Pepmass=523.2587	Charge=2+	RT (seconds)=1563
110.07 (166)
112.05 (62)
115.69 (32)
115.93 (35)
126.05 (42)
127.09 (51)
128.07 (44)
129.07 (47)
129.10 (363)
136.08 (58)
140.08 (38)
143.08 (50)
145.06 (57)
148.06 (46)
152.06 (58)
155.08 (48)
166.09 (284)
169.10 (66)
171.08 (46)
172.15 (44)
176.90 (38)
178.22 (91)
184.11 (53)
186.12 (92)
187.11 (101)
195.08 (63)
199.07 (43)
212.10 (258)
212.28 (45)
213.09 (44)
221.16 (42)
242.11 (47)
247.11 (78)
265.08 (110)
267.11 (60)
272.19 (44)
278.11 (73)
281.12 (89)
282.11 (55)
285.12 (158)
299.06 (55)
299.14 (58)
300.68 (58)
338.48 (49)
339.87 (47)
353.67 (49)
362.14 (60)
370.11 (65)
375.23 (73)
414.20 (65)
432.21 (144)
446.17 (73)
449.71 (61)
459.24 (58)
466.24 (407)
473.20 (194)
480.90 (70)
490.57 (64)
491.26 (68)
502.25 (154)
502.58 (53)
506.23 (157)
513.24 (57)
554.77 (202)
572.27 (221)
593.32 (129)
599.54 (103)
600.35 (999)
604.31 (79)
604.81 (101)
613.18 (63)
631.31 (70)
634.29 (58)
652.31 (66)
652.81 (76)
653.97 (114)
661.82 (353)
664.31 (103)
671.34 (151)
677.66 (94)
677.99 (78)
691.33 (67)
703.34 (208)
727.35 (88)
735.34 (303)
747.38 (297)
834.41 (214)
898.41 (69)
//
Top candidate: NPSM(+15.99)PQRTV
Confidence: 99%
Modifications: oxidation on M4
Chemical formula: C42H72N14O15S
Theoretical neutral mass: 1044.5022 Da
Matched intensity: 29%
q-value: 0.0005
Protein match: 1-phosphatidylinositol 4,5-bisphosphate phosphodiesterase gamma-2 (PLCG2, P16885)
Species: Homo sapiens
Observed mass: 1044.503 Da
Peak assignments: a2 (184.11) | b2-NH3 (195.08) | b2 (212.10) | b3-H2O (281.12) | b3-NH3 (282.11) | b3 (299.14) | y5(2+) (300.68) | y3 (375.23) | b7(2+) (414.20) | b4 (446.17) | y8(2+) (466.24) | p-CH4SO(2+) (491.26) | y5 (600.35) | y6 (747.38) | y7 (834.41)

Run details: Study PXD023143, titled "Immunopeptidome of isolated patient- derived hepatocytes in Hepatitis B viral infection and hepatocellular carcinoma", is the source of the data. Sample origin: Homo sapiens. Experimental condition: extract: HLA-I bound peptides (immunoprecipitation). The spectra come from peptides that were not subjected to protease digestion. Spectra from Orbitrap Fusion Lumos, fragmentation method HCD.